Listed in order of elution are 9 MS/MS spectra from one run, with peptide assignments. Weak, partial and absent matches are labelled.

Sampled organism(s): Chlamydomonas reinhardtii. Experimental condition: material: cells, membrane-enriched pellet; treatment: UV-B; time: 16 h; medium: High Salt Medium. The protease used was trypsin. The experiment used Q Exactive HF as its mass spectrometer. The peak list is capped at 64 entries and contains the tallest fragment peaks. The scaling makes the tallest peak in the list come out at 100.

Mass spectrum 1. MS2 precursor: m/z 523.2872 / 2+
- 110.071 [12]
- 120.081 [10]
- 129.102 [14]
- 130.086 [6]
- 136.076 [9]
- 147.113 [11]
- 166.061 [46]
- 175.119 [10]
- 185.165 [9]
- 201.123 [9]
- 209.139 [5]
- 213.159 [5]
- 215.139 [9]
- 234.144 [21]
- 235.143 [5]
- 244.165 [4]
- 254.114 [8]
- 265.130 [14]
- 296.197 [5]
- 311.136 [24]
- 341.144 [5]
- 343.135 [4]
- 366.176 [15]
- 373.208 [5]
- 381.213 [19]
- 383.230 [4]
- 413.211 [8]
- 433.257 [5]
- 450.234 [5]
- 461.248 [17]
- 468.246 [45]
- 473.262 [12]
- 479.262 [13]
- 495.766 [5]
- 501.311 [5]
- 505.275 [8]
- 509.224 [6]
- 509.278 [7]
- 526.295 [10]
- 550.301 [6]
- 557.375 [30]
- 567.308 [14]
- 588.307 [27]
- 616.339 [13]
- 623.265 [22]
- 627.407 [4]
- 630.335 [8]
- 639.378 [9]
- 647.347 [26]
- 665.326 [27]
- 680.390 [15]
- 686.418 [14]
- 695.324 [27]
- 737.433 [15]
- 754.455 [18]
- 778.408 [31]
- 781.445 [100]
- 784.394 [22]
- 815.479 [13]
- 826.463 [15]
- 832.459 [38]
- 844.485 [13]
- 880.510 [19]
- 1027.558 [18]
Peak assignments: immonium H = 110.071, immonium F = 120.081, y1-H2O = 129.102, y1-NH3 = 130.086, y1 = 147.113, b1 = 166.061, LV-CO internal = 185.165, VT internal = 201.123, LV internal = 213.159, TL internal = 215.139, y2 = 234.144, b2 = 265.130, b3 = 366.176, y3 = 381.213, b8^2+ = 450.234, b4-H2O = 461.248, y4 = 468.246, b4 = 479.262, y5 = 567.308, b6-H2O = 647.347, y6 = 680.390, y7 = 781.445, y8 = 880.510
Possible sequences: {"[Formyl]-HVTLVSFSK": "90%"}
Protein: Pyruvate dehydrogenase E1 component subunit beta (CHLRE_16g677026v5, A8JBC6); Residues: 233-241; Organism: Chlamydomonas reinhardtii; Neutral mass: 1044.560 Da

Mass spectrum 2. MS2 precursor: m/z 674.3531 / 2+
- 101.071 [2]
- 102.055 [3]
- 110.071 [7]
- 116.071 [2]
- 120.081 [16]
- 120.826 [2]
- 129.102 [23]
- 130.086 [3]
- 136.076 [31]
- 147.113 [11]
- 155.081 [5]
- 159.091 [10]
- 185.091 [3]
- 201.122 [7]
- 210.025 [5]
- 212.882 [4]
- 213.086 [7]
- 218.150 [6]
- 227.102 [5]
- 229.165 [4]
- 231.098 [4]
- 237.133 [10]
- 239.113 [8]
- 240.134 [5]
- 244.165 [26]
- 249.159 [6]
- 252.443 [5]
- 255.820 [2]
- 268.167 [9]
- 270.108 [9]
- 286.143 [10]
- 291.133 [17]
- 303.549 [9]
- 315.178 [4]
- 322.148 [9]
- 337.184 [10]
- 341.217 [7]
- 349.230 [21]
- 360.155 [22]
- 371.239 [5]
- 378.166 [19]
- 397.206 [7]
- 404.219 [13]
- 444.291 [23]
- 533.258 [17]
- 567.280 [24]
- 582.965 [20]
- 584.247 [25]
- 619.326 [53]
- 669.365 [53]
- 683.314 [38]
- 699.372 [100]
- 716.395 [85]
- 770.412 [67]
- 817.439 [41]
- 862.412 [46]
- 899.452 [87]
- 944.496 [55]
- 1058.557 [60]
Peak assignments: immonium E = 102.055, immonium H = 110.071, y1-H2O = 129.102, y1-NH3 = 130.086, immonium Y = 136.076, y1 = 147.113, y2 = 244.165, b2 = 291.133, b3 = 404.219, b4 = 533.258, y8 = 944.496
Possible sequences: {"[Formyl]-VYIEAYHTVPK": "85%", "none of these": "15%"}
Neutral mass: 1346.692 Da

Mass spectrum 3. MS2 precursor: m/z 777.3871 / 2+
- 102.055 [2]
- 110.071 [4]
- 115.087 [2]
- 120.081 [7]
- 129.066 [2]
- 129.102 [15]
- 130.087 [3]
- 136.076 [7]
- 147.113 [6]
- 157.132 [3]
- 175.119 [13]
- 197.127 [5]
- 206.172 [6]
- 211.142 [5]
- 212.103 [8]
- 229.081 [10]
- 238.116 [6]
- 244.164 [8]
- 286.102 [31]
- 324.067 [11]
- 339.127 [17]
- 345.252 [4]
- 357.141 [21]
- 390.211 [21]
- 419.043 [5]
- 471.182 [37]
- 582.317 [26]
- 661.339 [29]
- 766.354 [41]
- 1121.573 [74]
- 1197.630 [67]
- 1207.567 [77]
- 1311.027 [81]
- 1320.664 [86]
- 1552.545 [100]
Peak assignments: immonium E = 102.055, immonium H = 110.071, y1-H2O = 129.102, y1-NH3 = 130.087, y1 = 147.113, b2 = 229.081, b3 = 286.102, b4-H2O = 339.127, b4 = 357.141, y3 = 390.211, b6 = 471.182, y12 = 1197.630
Possible sequences: {"[Formyl]-EAGAGGVATSVVHWGK": "40%", "none of these": "60%"}
Neutral mass: 1552.760 Da

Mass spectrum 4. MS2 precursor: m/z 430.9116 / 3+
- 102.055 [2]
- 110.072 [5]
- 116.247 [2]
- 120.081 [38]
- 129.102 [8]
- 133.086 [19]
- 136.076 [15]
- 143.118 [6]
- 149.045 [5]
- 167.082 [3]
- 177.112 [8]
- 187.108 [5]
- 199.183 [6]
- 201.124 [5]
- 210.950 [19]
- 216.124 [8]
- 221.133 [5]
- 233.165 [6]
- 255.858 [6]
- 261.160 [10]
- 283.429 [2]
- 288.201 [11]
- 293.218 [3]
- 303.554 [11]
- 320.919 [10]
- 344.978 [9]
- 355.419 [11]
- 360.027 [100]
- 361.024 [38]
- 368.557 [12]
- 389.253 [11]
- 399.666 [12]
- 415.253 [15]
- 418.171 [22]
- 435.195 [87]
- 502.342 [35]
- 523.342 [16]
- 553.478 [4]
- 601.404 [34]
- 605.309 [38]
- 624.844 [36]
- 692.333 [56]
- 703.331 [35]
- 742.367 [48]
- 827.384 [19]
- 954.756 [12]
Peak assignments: immonium F = 120.081, immonium Y = 136.076, b3 = 389.253, y3-NH3 = 418.171, y3 = 435.195, b4 = 502.342, y5 = 605.309, y6 = 692.333
Possible sequences: {"KLFLPSGLYD[Dehydrated]R": "85%", "none of these": "15%"}
Protein: Chlorophyll a-b binding protein, chloroplastic (lhcb5, Q9FEK6); Residues: 58-68; Organism: Chlamydomonas reinhardtii; Neutral mass: 1289.713 Da

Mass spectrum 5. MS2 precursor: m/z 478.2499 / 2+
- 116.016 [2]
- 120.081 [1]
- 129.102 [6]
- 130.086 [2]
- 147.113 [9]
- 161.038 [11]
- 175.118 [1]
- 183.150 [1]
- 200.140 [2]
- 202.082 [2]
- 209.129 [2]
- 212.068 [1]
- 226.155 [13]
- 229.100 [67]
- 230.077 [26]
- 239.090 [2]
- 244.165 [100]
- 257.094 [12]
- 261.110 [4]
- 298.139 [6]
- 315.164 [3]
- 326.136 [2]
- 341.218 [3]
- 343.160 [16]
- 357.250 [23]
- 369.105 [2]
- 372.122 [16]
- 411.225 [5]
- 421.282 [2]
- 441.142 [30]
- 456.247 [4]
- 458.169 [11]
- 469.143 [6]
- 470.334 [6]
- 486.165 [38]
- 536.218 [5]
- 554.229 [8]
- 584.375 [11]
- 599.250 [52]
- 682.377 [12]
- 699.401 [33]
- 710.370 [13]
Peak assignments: a1 = 116.016, y1-H2O = 129.102, y1-NH3 = 130.086, y1 = 147.113, DN-CO internal = 202.082, y2-H2O = 226.155, a2 = 229.100, DN internal = 230.077, y2 = 244.165, b2 = 257.094, NLL internal = 341.218, IDN internal = 343.160, y3 = 357.250, b3 = 372.122, IDNL internal = 456.247, a4 = 458.169, b4-NH3 = 469.143, y4 = 470.334, b4 = 486.165, y5 = 584.375, b5 = 599.250, y6-NH3 = 682.377, y6 = 699.401
Possible sequences: {"C[Pyro-carbamidomethyl]IDNLLPK": "75%", "none of these": "25%"}
Neutral mass: 954.485 Da

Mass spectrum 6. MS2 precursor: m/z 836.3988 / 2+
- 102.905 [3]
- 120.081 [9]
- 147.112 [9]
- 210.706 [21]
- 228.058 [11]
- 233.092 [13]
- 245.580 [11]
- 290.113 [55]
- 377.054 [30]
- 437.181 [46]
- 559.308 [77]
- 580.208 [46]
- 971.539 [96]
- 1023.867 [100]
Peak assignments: immonium F = 120.081, y1 = 147.112, b2 = 233.092, b3 = 290.113, b4 = 437.181, y5 = 559.308
Possible sequences: {"[Formyl]-GFGFVTFAEEPSVEK": "40%", "none of these": "60%"}
Neutral mass: 1670.783 Da

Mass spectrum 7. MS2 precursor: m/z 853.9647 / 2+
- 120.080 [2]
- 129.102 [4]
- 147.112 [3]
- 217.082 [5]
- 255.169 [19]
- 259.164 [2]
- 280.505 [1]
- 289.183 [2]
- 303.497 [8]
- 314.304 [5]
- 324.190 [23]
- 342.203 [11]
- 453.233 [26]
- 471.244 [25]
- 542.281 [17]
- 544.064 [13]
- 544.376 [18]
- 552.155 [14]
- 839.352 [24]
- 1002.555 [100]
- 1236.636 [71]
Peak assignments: y1-H2O = 129.102, y1 = 147.112, b2 = 255.169, b3-H2O = 324.190, b3 = 342.203, b4-H2O = 453.233, b4 = 471.244, b5 = 542.281, y5 = 544.376
Possible sequences: {"[Formyl]-LISEAYTEIDKAVVK": "40%", "none of these": "60%"}
Neutral mass: 1705.915 Da

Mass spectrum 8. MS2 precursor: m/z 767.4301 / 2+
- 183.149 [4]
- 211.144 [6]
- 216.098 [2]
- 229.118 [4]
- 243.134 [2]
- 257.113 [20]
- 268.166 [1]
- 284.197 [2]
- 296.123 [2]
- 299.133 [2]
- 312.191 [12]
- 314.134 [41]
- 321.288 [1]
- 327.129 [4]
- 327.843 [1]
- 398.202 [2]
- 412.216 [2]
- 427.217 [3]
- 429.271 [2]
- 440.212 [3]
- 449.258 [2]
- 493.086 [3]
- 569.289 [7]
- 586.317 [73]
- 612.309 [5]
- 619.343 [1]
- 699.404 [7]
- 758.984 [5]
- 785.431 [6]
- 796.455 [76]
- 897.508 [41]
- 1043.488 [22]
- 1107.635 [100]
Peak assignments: LP-CO internal = 183.149, LP internal = 211.144, a2 = 229.118, b2 = 257.113, GLP internal = 268.166, LGL internal = 284.197, b3-H2O = 296.123, PLT internal = 312.191, b3 = 314.134, PDN internal = 327.129, b4 = 427.217, LPDN internal = 440.212, y8^2+ = 449.258, y5-NH3 = 569.289, y5 = 586.317, b6-H2O = 619.343, y6 = 699.404, y7 = 796.455, y8 = 897.508, y10 = 1107.635
Possible sequences: {"[Formyl]-DLGLPLTPLPDNLK": "85%", "none of these": "15%"}
Protein: Light-harvesting complex stress-related protein 1, chloroplastic (LHCSR1, P93664); Residues: 238-251; Organism: Chlamydomonas reinhardtii; Neutral mass: 1532.846 Da

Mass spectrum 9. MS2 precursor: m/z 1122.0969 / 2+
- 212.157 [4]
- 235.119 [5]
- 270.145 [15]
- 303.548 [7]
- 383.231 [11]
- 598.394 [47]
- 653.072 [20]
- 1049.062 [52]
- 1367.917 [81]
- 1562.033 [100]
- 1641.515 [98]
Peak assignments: b3 = 270.145, b4 = 383.231, y6 = 598.394, b21^2+ = 1049.062
Possible sequences: {"[Formyl]-AGLLC[Carbamidomethyl]GNDGLPHLIADPGLALK": "35%", "none of these": "65%"}
Neutral mass: 2242.179 Da